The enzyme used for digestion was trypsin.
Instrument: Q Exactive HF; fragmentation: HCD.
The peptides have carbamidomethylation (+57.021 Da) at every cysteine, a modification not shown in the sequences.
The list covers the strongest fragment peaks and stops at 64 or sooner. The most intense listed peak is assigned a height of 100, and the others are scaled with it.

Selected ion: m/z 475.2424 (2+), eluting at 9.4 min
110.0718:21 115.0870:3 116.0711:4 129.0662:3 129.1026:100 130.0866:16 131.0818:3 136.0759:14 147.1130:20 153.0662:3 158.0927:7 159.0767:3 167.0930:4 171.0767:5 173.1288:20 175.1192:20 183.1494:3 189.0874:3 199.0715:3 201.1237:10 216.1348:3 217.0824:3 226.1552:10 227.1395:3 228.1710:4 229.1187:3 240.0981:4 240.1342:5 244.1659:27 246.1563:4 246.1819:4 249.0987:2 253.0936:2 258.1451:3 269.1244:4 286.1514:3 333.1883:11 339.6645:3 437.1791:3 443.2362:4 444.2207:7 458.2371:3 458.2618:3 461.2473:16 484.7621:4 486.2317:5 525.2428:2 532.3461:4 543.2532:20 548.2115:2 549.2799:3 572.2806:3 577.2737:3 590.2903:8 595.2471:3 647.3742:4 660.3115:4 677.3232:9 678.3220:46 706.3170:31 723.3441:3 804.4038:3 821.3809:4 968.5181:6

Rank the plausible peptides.
ERAEGYPK
Chance of being right: 0.99

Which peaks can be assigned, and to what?
y1-H2O (129.10), y1-NH3 (130.09), immonium Y (136.08), y1 (147.11), y2-H2O (226.16), y2-NH3 (227.14), y2 (244.17), b2-NH3 (269.12), b2 (286.15), a4 (458.24), b4 (486.23), b5-H2O (525.24), b5 (543.25), a6 (678.32), b6 (706.32)